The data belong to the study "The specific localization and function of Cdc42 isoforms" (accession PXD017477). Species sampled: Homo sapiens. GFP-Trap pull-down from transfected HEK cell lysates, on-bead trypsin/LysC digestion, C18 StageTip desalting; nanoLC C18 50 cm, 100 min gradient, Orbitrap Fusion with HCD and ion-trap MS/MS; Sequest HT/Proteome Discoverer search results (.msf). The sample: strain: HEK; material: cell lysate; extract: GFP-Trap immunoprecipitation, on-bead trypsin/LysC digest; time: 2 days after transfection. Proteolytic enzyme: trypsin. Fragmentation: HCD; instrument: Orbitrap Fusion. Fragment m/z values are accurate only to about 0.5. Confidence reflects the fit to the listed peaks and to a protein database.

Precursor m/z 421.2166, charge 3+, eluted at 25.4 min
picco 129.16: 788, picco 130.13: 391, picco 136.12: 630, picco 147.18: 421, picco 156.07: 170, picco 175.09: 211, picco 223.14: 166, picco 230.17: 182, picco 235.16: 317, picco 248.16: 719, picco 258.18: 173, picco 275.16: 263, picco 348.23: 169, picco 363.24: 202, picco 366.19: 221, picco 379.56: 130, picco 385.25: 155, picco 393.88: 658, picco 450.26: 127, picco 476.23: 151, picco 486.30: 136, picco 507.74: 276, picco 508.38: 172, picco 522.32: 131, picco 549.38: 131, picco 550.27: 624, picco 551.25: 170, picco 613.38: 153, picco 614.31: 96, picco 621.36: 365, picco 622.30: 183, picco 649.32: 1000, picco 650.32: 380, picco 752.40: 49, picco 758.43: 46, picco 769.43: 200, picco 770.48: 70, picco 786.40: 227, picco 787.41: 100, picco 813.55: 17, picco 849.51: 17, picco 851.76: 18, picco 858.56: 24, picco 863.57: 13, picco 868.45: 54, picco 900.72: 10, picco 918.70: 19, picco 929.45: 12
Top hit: RFDMVHIDTK (very high)
Chemical formula: C55H88N16O16S
Explained intensity: 59%
Bonds covered: 6 of 9
From protein: Disheveled-associated activator of morphogenesis 2 (DAAM2, Q86T65)
Position in protein: 345-354
Observed mass: 1260.628 Da
Labelled peaks:
* 129.16 = a1 or y1-H2O
* 147.18 = y1
* 230.17 = y2-H2O
* 248.16 = y2
* 363.24 = y3
* 393.88 = b6(2+)
* 450.26 = b7(2+)
* 476.23 = y4
* 507.74 = b8(2+)
* 522.32 = a4
* 549.38 = b9-H2O(2+)
* 550.27 = b4
* 551.25 = b4+i
* 613.38 = y5
* 649.32 = b5
* 650.32 = b5+i
* 758.43 = a6
* 786.40 = b6
* 787.41 = b6+i